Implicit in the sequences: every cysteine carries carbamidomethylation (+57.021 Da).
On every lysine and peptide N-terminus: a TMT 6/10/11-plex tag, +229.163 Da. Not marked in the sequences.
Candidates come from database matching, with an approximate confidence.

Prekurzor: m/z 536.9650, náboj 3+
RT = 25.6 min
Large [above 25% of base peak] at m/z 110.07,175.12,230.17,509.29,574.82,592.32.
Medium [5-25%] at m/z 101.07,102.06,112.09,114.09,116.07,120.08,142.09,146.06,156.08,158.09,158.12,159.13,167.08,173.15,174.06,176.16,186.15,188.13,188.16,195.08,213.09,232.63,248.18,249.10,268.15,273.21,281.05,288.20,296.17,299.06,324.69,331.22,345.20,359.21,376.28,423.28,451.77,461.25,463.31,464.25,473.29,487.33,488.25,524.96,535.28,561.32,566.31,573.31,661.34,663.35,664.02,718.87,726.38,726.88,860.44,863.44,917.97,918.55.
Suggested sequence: EEGKDNW[Trp->Kynurenin]IR
ID confidence: 90%
Molecular formula: C64[13C]8H115N17[15N]2O22
Backbone bonds with an ion: 7 of 8
Species: Mus musculus
Order not fixed by the main ion series: G3-K4
Matched peaks:
102.06 → imm E
112.09 → imm R-NH3
158.09 → y1-NH3
175.12 → y1
230.17 → whole tag
288.20 → y2
331.22 → a1
359.21 → b1
451.77 → b4^2+
461.25 → y3-NH3
488.25 → b2
509.29 → b5^2+
561.32 → y7^2+
566.31 → b6^2+
592.32 → y4
661.34 → b7^2+

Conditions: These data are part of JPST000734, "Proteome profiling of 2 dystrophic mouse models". Taxonomy: Mus musculus. Experimental condition: strain: C57BL/6 background; material: tibialis anterior muscle; health: mixed: healthy and Duchenne muscular dystrophy models; time: 80 weeks of age; multiplexed genotypes: wild type, mdx, mdx52 (3 mice each); fraction: IEF fraction 57. Enzymatic digestion was performed using trypsin. The mass spectrometer used was Q Exactive, with HCD as the fragmentation method.